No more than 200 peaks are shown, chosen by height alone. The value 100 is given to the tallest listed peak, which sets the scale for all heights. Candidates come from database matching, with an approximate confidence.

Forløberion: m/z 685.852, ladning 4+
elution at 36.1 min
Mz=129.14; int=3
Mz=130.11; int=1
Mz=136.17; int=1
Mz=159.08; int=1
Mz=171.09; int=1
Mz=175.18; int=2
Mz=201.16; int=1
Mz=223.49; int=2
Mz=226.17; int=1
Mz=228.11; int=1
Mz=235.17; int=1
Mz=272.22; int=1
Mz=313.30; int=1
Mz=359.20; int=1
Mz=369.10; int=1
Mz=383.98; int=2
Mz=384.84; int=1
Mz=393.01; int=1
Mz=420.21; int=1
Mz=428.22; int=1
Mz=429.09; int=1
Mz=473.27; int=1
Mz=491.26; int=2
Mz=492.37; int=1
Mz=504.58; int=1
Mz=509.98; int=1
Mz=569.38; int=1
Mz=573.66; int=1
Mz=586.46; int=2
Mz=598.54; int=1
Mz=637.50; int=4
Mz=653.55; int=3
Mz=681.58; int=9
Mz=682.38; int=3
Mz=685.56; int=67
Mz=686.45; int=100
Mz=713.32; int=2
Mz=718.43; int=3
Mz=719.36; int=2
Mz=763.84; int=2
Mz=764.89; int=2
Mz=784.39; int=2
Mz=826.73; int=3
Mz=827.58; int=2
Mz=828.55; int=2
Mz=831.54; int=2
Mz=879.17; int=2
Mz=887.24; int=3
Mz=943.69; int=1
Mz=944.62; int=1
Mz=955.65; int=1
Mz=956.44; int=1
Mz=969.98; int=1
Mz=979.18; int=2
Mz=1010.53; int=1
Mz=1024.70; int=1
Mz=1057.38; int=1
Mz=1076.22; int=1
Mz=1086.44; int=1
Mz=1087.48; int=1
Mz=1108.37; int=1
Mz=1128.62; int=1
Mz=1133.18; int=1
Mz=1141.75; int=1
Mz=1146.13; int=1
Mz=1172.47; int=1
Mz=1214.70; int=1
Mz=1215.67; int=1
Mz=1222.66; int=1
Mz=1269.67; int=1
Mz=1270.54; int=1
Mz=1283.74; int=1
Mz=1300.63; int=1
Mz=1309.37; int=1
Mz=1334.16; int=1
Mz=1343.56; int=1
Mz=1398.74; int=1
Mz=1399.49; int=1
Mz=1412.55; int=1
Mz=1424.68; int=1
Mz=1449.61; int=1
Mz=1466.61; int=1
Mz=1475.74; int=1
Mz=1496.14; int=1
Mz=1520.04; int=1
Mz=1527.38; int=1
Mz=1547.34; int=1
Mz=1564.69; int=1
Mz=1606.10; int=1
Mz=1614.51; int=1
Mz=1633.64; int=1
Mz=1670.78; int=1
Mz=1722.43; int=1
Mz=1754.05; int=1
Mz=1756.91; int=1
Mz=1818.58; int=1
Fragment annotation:
ion	m/z
y1 +R	175.18
y4 +GTS	420.21
y5 +A	491.26
y7 +NL	718.43
y8 +L	831.54
y12	1269.67
y13 +E	1398.74
y14++ +K	763.84
y14+++	509.98
y15++ +E	828.55
y16 +T	1756.91
y16++	879.17
y17++ +E	943.69
y18++ +A	979.18
b5	473.27
b8 +PTL	784.39
b8++	393.01
b9++ +A	428.22
b12 +ETE	1214.70
b17++	887.24
b18++ +H	955.65
b18+++	637.50
b20+++ +LN	713.32
y18-H2O++	969.98
b2-H2O	226.17
a1	129.14
precursor-H2O++++	681.58
y7 isotope	719.36
b12 isotope	1215.67
y12 isotope	1270.54
Call: RSASAPTLAETEKETAEHLNLAGTSR, probability 0.99
Modifications: none
Share of listed intensity explained: 20%
Backbone bonds with an ion: 15 of 25
Protein match: PTPRF interacting protein, binding protein 1 (liprin beta 1) (Ppfibp1, F6YZ95)
Residues: 96-121
Precursor neutral mass: 2739.379 Da
Order taken from the database: R1-A5, P6-L8, T15-E17, G23-S25

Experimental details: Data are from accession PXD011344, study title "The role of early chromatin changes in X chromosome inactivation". The sample was prepared from Mus musculus. The study examines the order of chromatin and transcription changes during X chromosome loss of activity, induced by doxycycline-driven Xist expression in female mouse embryonic stem cells. To find HDAC3 interaction partners, anti-FLAG immunoprecipitations from endogenously 3xFLAG-tagged HDAC3 cells were compared with untagged parental cells by label-free mass spectrometry, in five replicates each. The sample: strain: TX1072 female embryonic stem cell line or derived clone; material: embryonic stem cell nuclear extract; extract: anti-FLAG immunoprecipitation, on-bead digest. Digested with trypsin. Instrument: Orbitrap Fusion, HCD. Fragments were measured at unit resolution, so match them within 0.5 m/z.